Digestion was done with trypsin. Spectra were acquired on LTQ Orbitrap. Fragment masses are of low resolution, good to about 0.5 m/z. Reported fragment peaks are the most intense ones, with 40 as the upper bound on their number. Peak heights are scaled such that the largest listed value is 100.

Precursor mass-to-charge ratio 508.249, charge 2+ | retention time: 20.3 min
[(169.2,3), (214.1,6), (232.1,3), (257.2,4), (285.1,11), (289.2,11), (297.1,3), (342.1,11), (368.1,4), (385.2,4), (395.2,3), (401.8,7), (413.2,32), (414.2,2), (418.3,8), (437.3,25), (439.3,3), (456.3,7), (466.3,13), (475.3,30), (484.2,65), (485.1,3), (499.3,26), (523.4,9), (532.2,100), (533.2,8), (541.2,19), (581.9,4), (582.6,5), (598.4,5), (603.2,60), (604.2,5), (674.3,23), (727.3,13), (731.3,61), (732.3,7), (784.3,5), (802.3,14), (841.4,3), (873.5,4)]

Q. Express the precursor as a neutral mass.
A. 1014.483 Da [(m/z − 1.00728) × 2].

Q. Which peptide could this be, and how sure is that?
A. AAAAGAAGGEGGR
Estimated confidence: confident, 99%

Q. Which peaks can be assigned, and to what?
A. {"232.1": "y2", "257.2": "a4", "285.1": "b4", "289.2": "y3", "342.1": "b5", "385.2": "a6", "395.2": "b6-H2O", "401.8": "y10 2+", "413.2": "b6", "414.2": "b6 M+1", "418.3": "y4", "437.3": "y11 2+", "456.3": "a7", "466.3": "b7-H2O", "475.3": "y5", "484.2": "b7", "485.1": "b7 M+1", "499.3": "precursor-H2O 2+", "532.2": "y6", "533.2": "y6 M+1", "541.2": "b8", "598.4": "b9", "603.2": "y7", "604.2": "y7 M+1", "674.3": "y8", "727.3": "b10", "731.3": "y9", "732.3": "y9 M+1", "802.3": "y10", "841.4": "b12", "873.5": "y11"}

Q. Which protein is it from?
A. Major ampullate spidroin 3C variant 1 (MaSp3C1, A0A8X6USJ2), residues 695 to 707.

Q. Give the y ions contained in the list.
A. y2, y3, y4, y5, y6, y7, y8, y9, y10 and y11.

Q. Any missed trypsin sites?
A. No.

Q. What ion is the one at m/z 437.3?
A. That peak, m/z 437.3, is y11 2+: the last 11 residues (AAGAAGGEGGR), charge 2+.